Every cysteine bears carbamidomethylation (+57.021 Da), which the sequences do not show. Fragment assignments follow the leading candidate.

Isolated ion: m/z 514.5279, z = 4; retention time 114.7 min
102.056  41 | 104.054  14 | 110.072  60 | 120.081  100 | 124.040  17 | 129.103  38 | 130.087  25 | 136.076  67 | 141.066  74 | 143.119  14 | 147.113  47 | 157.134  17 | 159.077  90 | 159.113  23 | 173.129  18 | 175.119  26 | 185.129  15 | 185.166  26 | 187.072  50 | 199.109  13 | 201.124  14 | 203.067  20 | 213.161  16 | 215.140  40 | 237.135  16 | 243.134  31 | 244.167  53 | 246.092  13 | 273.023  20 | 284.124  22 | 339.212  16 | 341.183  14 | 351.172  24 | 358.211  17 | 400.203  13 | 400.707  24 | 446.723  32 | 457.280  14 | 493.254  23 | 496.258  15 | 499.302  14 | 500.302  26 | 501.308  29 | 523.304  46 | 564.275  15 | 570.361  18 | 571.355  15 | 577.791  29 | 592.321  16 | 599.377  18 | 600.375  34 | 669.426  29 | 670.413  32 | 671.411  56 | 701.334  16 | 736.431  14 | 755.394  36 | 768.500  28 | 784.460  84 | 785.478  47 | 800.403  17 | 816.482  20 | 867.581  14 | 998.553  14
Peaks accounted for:
147.113  y1 +K
244.167  y2 +P
358.211  y3 +N
457.280  y4 +V
570.361  y5 +I
669.426  y6 +V
768.500  y7 +V
867.581  y8 +V
571.355  y10^2+ +HH
671.411  y12^2+ +TV
784.460  y14^2+ +PE
523.304  y14^3+
187.072  b2 +GE
129.103  y1-H2O
130.087  y1-NH3
341.183  y3-NH3
159.077  a2
102.056  imm. E
110.072  imm. H
Match: GEDSVPETVHHVVVIVNPK
ID confidence: 0.99
Mods: none
Elemental formula: C91H147N25O29
Precursor mass error: +1.4 ppm
Matched intensity: 39%
Bond coverage: 12 of 18
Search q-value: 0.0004
Precursor neutral mass: 2054.082 Da

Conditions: enzyme=trypsin. The peptide ions were fragmented by HCD; the mass spectrometer was Q Exactive.